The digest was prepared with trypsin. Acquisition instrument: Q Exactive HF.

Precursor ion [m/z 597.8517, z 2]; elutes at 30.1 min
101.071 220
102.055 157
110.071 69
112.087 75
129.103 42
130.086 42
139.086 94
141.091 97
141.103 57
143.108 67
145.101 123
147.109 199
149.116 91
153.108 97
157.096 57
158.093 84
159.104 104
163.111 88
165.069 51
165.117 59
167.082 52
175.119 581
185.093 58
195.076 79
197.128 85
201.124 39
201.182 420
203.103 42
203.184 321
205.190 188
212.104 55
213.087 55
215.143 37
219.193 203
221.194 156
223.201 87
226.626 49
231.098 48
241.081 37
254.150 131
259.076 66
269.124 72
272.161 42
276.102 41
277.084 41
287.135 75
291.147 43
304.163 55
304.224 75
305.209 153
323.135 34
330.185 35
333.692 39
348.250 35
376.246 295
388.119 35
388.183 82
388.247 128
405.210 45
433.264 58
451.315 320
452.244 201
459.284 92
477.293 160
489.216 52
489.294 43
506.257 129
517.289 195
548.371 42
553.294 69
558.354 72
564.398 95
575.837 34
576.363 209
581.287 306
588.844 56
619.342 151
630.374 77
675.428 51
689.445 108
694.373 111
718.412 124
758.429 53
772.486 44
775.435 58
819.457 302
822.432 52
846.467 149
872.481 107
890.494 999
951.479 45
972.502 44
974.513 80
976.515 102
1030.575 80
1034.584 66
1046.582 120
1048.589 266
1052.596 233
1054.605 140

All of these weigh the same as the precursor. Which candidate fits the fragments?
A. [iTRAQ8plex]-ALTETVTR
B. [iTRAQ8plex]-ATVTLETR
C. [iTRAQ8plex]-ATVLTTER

C: [iTRAQ8plex]-ATVLTTER.

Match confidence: firm
Fragment ions:
imm E: 102.055
imm R-NH3: 112.087
y1-NH3: 158.093
y1: 175.119
y2-NH3: 287.135
y2: 304.163
a1: 348.250
b1: 376.246
y3-NH3: 388.183
y3: 405.210
b2-H2O: 459.284
b2: 477.293
y4: 506.257
a3: 548.371
b3-H2O: 558.354
b3: 576.363
precursor-H2O++: 588.844
y5: 619.342
b4: 689.445
y6: 718.412
b5-H2O: 772.486
y7: 819.457